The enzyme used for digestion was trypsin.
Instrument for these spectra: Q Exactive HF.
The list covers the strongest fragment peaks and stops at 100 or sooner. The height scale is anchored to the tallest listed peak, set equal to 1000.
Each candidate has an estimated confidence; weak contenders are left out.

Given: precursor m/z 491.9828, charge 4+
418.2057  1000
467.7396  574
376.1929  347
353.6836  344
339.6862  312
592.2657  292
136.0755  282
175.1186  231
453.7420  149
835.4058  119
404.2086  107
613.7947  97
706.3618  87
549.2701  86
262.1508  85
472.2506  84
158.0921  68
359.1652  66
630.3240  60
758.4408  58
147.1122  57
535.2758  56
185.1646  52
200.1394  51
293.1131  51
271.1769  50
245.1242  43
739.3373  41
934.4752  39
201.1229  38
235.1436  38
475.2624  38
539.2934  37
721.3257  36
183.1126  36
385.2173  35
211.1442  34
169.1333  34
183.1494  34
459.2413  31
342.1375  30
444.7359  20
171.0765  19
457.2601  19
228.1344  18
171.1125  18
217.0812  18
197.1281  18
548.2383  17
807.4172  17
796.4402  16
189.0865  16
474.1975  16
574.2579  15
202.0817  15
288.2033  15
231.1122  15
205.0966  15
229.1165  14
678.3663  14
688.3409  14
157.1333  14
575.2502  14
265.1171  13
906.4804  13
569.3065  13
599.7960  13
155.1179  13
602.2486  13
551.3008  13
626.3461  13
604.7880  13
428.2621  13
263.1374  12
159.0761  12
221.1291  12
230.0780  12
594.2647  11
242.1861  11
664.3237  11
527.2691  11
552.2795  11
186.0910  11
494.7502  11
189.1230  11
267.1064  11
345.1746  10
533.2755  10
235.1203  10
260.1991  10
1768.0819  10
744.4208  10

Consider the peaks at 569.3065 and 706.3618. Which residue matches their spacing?
Delta = 137.0553; match: histidine (H) (residue mass 137.0589).

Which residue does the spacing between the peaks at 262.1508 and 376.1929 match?
Gap of 114.0421 observed, consistent with residue mass 114.0429 for asparagine (N).

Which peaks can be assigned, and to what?
y1+ 175.1186
y2+ 262.1508
y3+ 376.1929
y5+ 592.2657
y6+ 739.3373
b3+ 385.2173
b4+ 472.2506
b5+ 569.3065
b6+ 706.3618
b6++ 353.6836
b7+ 835.4058
b7++ 418.2057
b8+ 934.4752
b8++ 467.7396
b9++ 549.2701
b10++ 613.7947
y1-NH3+ 158.0921
y2-NH3+ 245.1242
y3-NH3+ 359.1652
y4-NH3+ 474.1975
y5-H2O+ 574.2579
y6-H2O+ 721.3257
b5-H2O+ 551.3008
b5-NH3+ 552.2795
b6-H2O+ 688.3409
b6-NH3++ 345.1746
b10-H2O++ 604.7880
a6+ 678.3663
a8+ 906.4804
int(TD-CO) 189.0865
int(EV-CO) 201.1229
int(NS) 202.0817
int(TD) 217.0812
int(EV) 229.1165
int(DN) 230.0780
int(PH) 235.1203
int(VY-CO) 235.1436
int(VY) 263.1374
int(YE-CO) 265.1171
int(HE) 267.1064
int(YE) 293.1131
imm. Y 136.0755

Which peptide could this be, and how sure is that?
LRDSPHEVYEFTDNSR 0.99

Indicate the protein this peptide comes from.
RHO1 GDP-GTP exchange protein 2 (ROM2, P51862), residues 491 to 506.

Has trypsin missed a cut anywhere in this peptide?
Count: 1. Location: after R2.